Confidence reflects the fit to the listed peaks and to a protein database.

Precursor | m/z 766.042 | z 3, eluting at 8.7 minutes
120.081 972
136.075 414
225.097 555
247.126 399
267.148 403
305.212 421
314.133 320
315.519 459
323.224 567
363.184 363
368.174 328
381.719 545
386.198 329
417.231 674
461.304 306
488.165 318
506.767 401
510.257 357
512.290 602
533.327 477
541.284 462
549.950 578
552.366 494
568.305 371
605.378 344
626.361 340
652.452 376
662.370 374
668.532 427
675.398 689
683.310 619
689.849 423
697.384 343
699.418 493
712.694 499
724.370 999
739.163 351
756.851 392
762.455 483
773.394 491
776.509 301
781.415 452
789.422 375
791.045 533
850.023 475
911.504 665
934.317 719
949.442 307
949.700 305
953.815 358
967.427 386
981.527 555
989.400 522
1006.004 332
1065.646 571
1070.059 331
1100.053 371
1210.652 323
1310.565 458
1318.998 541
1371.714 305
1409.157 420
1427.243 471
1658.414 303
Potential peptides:
#1 [TMTpro]-LDEATDSFFQNPDSLHR (confidence 90%)
PTMs: a TMTpro tag on the N-terminus
Matched intensity: 14%
Bond coverage: 4 of 16
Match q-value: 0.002
Source protein: DCN1-like protein 2 (DCUN1D2, Q6PH85)
Precursor neutral mass: 2295.104 Da
Order not fixed by the main ion series: L1-D2, A4-N11, P12-D13, S14-R17
Ions assigned:
- 724.370: y6
- 120.081: imm. F
- 512.290: y4
- 533.327: b2
- 305.212: intact tag
- 662.370: b3
- 949.442: y8-NH3

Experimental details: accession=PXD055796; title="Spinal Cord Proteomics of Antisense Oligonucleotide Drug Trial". organism=Homo sapiens. Sample conditions: run type: fraction series; material: spinal cord tissue; extract: high-pH reversed-phase peptide fraction; fraction: 60. The proteins were cleaved with trypsin. Acquisition details: instrument Orbitrap Astral, fragmentation HCD.